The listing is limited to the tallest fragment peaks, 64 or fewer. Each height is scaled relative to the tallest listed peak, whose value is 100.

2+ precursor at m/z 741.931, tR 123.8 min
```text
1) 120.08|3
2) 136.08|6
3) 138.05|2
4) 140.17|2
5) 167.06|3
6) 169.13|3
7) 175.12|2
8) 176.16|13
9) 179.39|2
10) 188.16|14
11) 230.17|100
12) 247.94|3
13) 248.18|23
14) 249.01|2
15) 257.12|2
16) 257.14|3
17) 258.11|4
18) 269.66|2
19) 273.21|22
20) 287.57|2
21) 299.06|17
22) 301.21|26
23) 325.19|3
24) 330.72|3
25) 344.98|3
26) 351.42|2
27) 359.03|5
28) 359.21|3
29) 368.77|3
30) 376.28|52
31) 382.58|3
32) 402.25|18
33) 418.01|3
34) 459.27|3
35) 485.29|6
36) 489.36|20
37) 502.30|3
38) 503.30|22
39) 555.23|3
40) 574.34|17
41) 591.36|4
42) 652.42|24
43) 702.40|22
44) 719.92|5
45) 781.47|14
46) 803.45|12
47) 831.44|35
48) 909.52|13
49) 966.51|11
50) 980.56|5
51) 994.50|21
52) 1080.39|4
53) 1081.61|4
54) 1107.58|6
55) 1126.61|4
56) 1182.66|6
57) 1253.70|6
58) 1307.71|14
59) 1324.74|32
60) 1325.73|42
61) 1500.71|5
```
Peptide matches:
1. [+229.1629]-ATTAQEYLK[+229.1629]: 99%
Formula: C61[13C]8H113N13[15N]2O20 | Calculated monoisotopic mass: 1481.8495 Da | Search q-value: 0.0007 | Protein match: Villin-1 (VIL1, P09327) | Observed mass: 1481.847 Da | Order not shown by the fragments: none
Peak identities:
ion	m/z
whole tag	230.17
y1	376.28
b6	831.44
b1	301.21
y3	652.42
b5	702.40
b3	503.30
a1	273.21
b7	994.50
y2	489.36
b2	402.25
b4	574.34
y4	781.47
y5	909.52
a6	803.45
a7	966.51
b3-H2O	485.29
y8	1182.66
b8	1107.58
imm(Y)	136.08
y6	980.56
y7	1081.61
int(QE)	258.11

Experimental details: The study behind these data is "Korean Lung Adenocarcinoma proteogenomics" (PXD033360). This one is from Homo sapiens. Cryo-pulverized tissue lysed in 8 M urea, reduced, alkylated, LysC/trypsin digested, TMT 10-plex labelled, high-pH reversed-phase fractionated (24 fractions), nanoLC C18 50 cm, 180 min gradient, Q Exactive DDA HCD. The sample: material: lung tissue; clinical group: never-smoker lung adenocarcinoma without EGFR or ALK alteration; extract: tryptic peptides, high-pH reversed-phase fraction, global proteome; fraction: 17. Digestion was done with trypsin. Recorded with HCD fragmentation (instrument: Q Exactive).